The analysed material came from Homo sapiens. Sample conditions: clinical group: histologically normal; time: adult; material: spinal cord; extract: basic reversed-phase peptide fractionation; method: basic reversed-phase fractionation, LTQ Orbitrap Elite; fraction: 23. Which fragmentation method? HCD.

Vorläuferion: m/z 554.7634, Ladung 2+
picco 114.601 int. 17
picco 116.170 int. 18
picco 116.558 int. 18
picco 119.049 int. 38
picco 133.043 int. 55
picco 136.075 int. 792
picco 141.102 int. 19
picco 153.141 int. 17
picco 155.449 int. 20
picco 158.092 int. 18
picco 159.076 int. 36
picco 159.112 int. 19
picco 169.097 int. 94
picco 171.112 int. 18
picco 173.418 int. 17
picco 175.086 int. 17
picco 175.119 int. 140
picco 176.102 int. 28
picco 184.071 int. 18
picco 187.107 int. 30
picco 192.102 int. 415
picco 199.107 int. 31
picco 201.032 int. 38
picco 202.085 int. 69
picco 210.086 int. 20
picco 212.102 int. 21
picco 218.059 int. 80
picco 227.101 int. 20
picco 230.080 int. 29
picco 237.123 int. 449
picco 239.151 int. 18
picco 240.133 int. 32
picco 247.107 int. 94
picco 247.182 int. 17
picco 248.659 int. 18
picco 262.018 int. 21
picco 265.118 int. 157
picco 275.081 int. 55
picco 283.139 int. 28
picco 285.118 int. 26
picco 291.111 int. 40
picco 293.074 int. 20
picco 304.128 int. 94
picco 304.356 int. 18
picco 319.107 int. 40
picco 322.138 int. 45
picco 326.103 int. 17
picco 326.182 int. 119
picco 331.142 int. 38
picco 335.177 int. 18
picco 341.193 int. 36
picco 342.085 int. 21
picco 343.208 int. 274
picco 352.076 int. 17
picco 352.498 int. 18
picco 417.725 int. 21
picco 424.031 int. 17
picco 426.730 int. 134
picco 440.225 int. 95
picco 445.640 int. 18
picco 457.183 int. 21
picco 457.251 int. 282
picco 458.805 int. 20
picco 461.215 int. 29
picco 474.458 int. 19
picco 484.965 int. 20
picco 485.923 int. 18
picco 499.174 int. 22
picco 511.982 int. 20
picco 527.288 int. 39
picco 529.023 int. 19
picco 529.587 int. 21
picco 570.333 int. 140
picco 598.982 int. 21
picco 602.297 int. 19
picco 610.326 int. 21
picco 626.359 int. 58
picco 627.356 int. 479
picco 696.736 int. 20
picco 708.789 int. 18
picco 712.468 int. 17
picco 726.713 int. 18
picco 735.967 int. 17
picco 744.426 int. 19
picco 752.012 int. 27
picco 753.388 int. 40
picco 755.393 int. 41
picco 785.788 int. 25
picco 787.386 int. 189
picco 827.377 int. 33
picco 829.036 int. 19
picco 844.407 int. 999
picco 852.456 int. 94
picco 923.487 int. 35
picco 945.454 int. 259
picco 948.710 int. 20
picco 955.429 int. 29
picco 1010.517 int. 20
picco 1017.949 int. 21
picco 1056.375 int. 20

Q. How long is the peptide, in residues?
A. Its length is 10 residues.

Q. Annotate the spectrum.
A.
ion	m/z
y1+	175.119
y3+	343.208
y4+	457.251
y5+	570.333
y6+	627.356
y7+	787.386
y8+	844.407
y9+	945.454
b2+	265.118
b3+	322.138
y1-NH3+	158.092
y3-NH3+	326.182
y4-NH3+	440.225
y6-NH3+	610.326
y8-NH3+	827.377
b2-H2O+	247.107
b3-H2O+	304.128
a2+	237.123
internal PA-CO	141.102
internal TG	159.076
internal PA	169.097
internal GI	171.112
internal NP	212.102
internal GC(cam)	218.059
internal GC(cam)G	275.081
internal NPA	283.139
internal TGC(cam)	319.107
internal C(cam)GI	331.142
immonium C(cam)	133.043
immonium Y	136.075

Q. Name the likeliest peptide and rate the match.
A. YTGC(cam)GINPAR (secure)

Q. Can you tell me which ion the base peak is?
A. Identity of m/z 844.407: y8+ - the last 8 residues (GCGINPAR), charge 1+.

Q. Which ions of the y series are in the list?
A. y1, y3, y4, y5, y6, y7, y8 and y9.

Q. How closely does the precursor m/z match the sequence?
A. The error is -0.8 ppm, given a calculated m/z of 554.7638.

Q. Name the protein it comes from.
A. Aquaporin-1 (AQP1, P29972), residues 186 to 195.